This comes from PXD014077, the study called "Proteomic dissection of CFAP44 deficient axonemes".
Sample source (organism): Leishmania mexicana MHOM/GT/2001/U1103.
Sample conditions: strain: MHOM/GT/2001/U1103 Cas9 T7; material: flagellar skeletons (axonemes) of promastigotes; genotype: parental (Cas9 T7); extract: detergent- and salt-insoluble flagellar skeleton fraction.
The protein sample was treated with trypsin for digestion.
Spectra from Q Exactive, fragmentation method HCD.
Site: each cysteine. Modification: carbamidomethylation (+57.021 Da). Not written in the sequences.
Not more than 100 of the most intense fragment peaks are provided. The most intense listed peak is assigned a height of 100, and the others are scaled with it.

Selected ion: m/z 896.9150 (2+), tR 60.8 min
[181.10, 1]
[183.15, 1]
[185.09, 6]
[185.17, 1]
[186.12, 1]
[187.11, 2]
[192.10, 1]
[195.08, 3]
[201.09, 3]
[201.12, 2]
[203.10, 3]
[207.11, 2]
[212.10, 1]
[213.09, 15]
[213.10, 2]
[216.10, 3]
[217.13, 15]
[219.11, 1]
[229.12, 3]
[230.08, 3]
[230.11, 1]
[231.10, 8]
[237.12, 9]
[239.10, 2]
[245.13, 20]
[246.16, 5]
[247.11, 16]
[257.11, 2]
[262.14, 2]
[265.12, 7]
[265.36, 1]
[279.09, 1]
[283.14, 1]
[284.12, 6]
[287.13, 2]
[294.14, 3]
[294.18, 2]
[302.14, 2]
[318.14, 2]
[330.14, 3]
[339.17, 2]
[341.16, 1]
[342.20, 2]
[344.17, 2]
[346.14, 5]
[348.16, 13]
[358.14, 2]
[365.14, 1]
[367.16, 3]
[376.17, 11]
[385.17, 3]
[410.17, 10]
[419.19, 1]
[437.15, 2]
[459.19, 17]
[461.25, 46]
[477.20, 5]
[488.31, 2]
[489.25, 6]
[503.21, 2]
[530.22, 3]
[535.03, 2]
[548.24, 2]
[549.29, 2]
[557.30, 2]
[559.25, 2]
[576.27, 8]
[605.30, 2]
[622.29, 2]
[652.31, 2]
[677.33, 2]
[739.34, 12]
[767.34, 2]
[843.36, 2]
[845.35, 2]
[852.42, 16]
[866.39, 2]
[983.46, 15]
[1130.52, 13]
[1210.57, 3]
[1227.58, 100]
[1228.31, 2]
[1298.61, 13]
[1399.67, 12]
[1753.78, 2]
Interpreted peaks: {"a2": 203.10, "b2-H2O": 213.09, "internal SQ": 216.10, "internal PF-CO": 217.13, "b2": 231.10, "internal TY-CO": 237.12, "internal PF": 245.13, "y2": 246.16, "internal TY-H2O": 247.11, "internal TY": 265.12, "internal YD": 279.09, "internal SQA": 287.13, "internal PFM": 376.17, "y4": 461.25, "b4-H2O": 477.20, "internal PFML": 489.25, "b5-H2O": 548.24, "y5-NH3": 559.25, "y5": 576.27, "y6": 739.34, "internal PFMLYD": 767.34, "y7": 852.42, "y8": 983.46, "y9": 1130.52, "y10": 1227.58, "y11": 1298.61, "y12": 1399.67}
Sequences that fit:
  ETYTAPFMLYDSQAR - 0.99
Mods: none | Formula: C80H117N19O26S | Explained intensity: 70% | Bond coverage: 11 of 14 | Protein match: Uncharacterized protein (LMXM_30_1000, E9B1P7) | Protein's organism: Leishmania mexicana | Order taken from the database: E1-T2, S12-Q13, A14-R15